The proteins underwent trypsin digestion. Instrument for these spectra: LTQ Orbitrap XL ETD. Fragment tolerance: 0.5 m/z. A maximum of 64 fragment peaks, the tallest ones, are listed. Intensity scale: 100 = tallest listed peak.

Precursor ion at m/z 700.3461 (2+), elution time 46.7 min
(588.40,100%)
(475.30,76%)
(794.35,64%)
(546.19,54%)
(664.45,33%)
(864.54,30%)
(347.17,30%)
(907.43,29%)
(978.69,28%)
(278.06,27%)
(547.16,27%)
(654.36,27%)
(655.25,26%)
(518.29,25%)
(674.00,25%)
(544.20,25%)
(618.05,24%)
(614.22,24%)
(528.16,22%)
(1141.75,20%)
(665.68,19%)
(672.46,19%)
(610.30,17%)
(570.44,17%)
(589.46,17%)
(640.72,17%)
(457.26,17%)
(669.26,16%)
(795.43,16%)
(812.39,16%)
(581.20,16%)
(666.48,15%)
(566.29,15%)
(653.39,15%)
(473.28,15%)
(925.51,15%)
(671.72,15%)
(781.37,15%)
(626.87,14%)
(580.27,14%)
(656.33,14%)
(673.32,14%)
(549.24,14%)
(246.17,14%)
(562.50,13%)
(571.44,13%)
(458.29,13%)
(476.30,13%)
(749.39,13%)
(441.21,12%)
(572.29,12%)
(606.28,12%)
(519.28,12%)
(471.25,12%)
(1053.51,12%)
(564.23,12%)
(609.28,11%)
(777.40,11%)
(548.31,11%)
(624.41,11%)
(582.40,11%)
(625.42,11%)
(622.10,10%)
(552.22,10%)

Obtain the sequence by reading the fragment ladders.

Taking the precursor at m/z 700.3461 with its charge of 2+, we get a neutral mass of 1398.678 Da.

y-ion ladder, read starting at the C-terminus, from H2O plus a proton (19.018):
y2 246.17: +227.15 = perhaps A + R, or K/Q + V, or L/I + N (order unknown)
y3 347.17: +101.00 = T
y4 475.30: +128.13 = K/Q
y5 588.40: +113.10 = L/I
y7 864.54: +276.14 = perhaps E + F, or E + M(+15.99), or L/I + Y (order unknown)
y8 978.69: +114.15 = N
y9 1141.75: +163.06 = Y
Whole peptide (MH+) minus the last y ion: 257.93 = tentatively E + E

Start at 1.007 (a proton) and follow the b series from the N-terminus:
b 812.39: +811.38 = an unresolved gap
b 925.51: +113.12 = L/I
b 1053.51: +128.00 = K/Q
MH+ minus water minus the last b ion: 328.16 = an unresolved gap

Together the steps give <257.93>YN<276.14>L(K/Q)T<227.15>, with each open stretch written as its mass. Each L may be isoleucine.

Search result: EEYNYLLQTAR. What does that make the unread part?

- EE: calculated 258.085, observed 257.93
- YL: calculated 276.147, observed 276.14
- AR: calculated 227.138, observed 227.15
Total: 1398.678 Da calculated, 1398.678 Da from the precursor.

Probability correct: 99%
Matched peaks: [(246.17, "y2 +AR"), (347.17, "y3 +T"), (475.30, "y4 +Q"), (588.40, "y5 +L"), (864.54, "y7 +YL"), (978.69, "y8 +N"), (1141.75, "y9 +Y"), (812.39, "b6"), (925.51, "b7 +L"), (1053.51, "b8 +Q"), (457.26, "y4-H2O"), (518.29, "b4-H2O"), (794.35, "b6-H2O"), (907.43, "b7-H2O"), (476.30, "y4 isotope"), (589.46, "y5 isotope"), (795.43, "b6-H2O isotope")]